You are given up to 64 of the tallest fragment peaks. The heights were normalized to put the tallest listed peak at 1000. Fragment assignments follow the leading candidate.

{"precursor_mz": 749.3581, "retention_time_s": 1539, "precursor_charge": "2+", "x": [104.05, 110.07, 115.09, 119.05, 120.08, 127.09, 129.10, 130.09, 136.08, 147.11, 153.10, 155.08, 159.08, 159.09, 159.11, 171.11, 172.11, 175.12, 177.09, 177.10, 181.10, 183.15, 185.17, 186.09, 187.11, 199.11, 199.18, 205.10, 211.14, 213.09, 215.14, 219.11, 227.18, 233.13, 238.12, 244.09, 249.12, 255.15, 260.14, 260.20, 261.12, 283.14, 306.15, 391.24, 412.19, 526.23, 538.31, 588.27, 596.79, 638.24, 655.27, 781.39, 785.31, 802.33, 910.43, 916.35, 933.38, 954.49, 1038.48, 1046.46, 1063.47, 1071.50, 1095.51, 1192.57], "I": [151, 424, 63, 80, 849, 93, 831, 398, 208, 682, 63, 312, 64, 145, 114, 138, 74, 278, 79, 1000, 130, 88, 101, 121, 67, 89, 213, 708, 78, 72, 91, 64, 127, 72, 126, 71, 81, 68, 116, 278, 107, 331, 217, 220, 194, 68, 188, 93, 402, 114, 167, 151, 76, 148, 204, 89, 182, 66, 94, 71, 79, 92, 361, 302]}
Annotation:
- 147.11: y1
- 260.20: y2
- 391.24: y3
- 538.31: y4
- 781.39: y6
- 910.43: y7
- 1038.48: y8
- 1095.51: y9
- 1192.57: y10
- 596.79: y10^2+
- 205.10: b2
- 306.15: b3
- 588.27: b6
- 129.10: y1-H2O
- 130.09: y1-NH3
- 177.10: a2
- 127.09: internal-PG-CO
- 155.08: internal-PG
- 171.11: internal-TP-CO
- 181.10: internal-TP-H2O
- 199.11: internal-TP
- 244.09: internal-EN
- 249.12: internal-FT
- 283.14: internal-PGQ
- 412.19: internal-PGQE
- 526.23: internal-PGQEN
- 655.27: internal-PGQENE
- 104.05: immonium M
- 120.08: immonium F
Proposed sequence: GFTPGQENEFMIK
Estimated probability: 0.99
Modifications: none | Molecular formula: C67H100N16O21S | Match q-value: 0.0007

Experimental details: This one is from Nitrospira moscoviensis. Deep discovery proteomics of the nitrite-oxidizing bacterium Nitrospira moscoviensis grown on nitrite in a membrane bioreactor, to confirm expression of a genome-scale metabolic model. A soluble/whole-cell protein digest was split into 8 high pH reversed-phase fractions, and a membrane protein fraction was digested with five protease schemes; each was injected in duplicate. The sample: strain: M-1; genome: NZ_CP011801.1; material: cells; medium: NOB mineral salts medium with nitrite; setting: membrane bioreactor, steady state; extract: membrane protein fraction (DDM solubilised). The sample was digested using trypsin. Acquired on Q Exactive.